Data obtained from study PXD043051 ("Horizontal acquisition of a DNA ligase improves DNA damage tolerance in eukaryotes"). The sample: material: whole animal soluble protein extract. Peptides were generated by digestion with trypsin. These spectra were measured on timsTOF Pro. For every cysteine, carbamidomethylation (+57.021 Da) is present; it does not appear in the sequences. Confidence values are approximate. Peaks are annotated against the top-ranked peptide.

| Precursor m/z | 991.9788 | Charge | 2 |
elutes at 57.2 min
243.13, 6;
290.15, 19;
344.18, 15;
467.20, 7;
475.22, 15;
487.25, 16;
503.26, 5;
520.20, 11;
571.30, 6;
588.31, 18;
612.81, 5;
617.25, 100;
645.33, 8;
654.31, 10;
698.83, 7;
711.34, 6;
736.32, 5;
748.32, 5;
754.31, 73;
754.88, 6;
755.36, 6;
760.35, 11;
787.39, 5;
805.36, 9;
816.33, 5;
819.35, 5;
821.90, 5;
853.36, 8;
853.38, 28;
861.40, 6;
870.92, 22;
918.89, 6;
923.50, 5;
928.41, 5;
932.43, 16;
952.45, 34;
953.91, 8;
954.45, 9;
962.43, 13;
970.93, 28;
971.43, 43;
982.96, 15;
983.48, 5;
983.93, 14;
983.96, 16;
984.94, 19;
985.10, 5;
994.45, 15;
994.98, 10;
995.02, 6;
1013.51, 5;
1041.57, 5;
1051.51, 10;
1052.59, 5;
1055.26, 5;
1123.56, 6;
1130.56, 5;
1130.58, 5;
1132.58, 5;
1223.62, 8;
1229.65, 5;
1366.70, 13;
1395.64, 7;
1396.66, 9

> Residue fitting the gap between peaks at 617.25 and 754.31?
Peak-to-peak difference 137.06; matches histidine (H), residue mass 137.06.

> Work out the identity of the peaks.
y2 290.15
y4 520.20
y5 617.25
y6 754.31
y7 853.38
y8 952.45
y9 1051.51
y11 1223.62
y13 1395.64
y14++ 754.88
y16++ 870.92
b2 243.13
b3 344.18
b4 475.22
b5 588.31
b6 645.33
b7 760.35
b8 861.40
b9 932.43
b11 1130.58
b12 1229.65
b13 1366.70
b10-H2O 1013.51
parent-H2O++ 982.96
parent-NH3++ 983.48
y13 isotope 1396.66

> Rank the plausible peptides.
LETMLGDTAVVVHPDDDR (high)